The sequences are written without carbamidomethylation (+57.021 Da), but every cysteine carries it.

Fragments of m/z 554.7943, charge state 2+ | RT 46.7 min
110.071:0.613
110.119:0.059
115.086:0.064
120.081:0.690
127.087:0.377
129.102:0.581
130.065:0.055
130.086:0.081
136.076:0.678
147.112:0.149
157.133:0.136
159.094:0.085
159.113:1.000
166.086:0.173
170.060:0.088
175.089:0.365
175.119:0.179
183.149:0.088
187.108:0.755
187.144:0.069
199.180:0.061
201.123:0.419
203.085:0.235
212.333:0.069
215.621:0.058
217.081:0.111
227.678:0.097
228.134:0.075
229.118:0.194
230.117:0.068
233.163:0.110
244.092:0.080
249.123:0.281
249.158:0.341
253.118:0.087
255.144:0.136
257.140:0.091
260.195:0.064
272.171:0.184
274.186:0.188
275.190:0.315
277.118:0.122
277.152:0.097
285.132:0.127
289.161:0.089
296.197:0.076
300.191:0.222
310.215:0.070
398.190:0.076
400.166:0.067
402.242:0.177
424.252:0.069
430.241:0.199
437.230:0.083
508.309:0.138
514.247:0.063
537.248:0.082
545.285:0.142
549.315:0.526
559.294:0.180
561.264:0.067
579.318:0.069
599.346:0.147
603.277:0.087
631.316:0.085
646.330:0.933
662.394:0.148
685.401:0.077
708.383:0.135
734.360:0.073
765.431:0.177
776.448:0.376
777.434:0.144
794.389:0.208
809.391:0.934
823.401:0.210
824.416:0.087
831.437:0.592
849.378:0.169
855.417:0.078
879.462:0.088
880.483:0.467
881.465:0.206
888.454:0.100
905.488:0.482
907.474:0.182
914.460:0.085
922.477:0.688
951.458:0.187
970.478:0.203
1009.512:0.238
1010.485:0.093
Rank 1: SVLYSWTPR (confidence 99%)
Modifications: none; Elemental formula: C52H77N13O14; Precursor mass error: +2.5 ppm; Backbone bonds with an ion: 6 of 8; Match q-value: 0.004; Source protein: T-lymphocyte surface antigen Ly-9 (LY9, Q9HBG7); Precursor neutral mass: 1107.574 Da; Residues whose order the peaks leave open: S1-V2, W6-T7
Fragment ions: 159.113 [a2], 809.391 [y6], 646.330 [y5], 187.108 [b2], 922.477 [y7], 136.076 [imm. Y], 300.191 [b3], 272.171 [y2], 559.294 [y4], 175.119 [y1], 255.144 [y2-NH3], 159.094 [imm. W]

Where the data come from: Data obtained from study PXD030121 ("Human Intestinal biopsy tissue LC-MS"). The sample originates from Homo sapiens. Sample conditions: material: colon biopsy tissue; clinical group: severe ulcerative colitis; treatment: none (no infliximab history). The peptides come from proteins digested with trypsin. The fragmentation method was HCD, and the measurements were made on Orbitrap Exploris 480.